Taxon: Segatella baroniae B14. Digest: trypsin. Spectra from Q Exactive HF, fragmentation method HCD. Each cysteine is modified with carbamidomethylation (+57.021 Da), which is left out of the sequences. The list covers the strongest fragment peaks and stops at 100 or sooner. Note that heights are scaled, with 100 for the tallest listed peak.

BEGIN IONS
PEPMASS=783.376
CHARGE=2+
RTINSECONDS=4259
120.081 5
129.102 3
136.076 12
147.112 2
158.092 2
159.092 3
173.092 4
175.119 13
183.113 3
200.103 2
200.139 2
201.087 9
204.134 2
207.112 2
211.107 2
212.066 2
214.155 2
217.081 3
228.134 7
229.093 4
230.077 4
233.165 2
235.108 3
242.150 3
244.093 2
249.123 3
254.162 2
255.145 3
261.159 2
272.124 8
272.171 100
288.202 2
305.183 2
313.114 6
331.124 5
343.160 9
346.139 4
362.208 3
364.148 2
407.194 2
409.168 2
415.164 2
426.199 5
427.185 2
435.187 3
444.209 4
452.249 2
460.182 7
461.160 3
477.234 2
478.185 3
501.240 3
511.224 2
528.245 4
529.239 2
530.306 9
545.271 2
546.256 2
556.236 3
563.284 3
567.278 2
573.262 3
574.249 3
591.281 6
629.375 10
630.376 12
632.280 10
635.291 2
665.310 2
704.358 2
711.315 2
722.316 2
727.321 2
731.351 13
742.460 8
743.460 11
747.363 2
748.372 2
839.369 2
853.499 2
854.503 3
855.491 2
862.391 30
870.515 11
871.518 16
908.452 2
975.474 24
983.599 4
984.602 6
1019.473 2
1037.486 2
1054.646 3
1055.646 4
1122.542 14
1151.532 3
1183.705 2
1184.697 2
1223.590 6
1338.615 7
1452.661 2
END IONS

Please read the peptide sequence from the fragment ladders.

The neutral mass is 1564.737 Da for the 2+ precursor at m/z 783.376.

y fragments, read from the C-terminus, starting with one water and one proton (19.018):
y1 175.119: +156.101 = R
y2 272.171: +97.052 = P
y4 501.240: +229.069 = a gap (could be D + N, in either order)
y5 632.280: +131.040 = M
y6 731.351: +99.071 = V
y7 862.391: +131.040 = M
y8 975.474: +113.083 = L/I
y9 1122.542: +147.068 = F
y10 1223.590: +101.048 = T
y11 1338.615: +115.025 = D
y12 1452.661: +114.046 = N
Mass difference, last y ion to MH+: 113.08 = L/I

Reading from the N-terminal end, the b series starts at a proton (1.007):
b2 228.134: +227.127 = a gap (could be A + R, or L/I + N, or Q + V, in either order)
b3 343.160: +115.026 = D
b4 444.209: +101.049 = T
b5 591.281: +147.072 = F
b6 704.358: +113.077 = L/I

Together the steps give LNDTFLMVM[229.069]PR, with each open stretch written as its mass. Leu and Ile weigh the same, so both are written L.

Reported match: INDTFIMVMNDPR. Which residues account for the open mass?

The gap of 229.069 is ND, calculated 229.070.
Peptide mass: 1564.738 Da (calculated).

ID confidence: 0.99
Fragment matches:
120.081 imm F
158.092 y1-NH3
175.119 y1
200.139 a2
211.107 b2-NH3
217.081 DT internal
228.134 b2
230.077 ND internal
233.165 FI-CO internal
249.123 TF internal
254.162 y2-H2O
255.145 y2-NH3
261.159 FI internal
272.171 y2
313.114 NDT-H2O internal
331.124 NDT internal
343.160 b3
346.139 DTF-H2O internal
362.208 TFI internal
364.148 DTF internal
426.199 b4-H2O
427.185 b4-NH3
444.209 b4
460.182 VMND internal
477.234 DTFI internal
501.240 y4
563.284 a5
573.262 b5-H2O
574.249 b5-NH3
591.281 b5
632.280 y5
704.358 b6
731.351 y6
862.391 y7
975.474 y8
1122.542 y9
1223.590 y10
1338.615 y11
1452.661 y12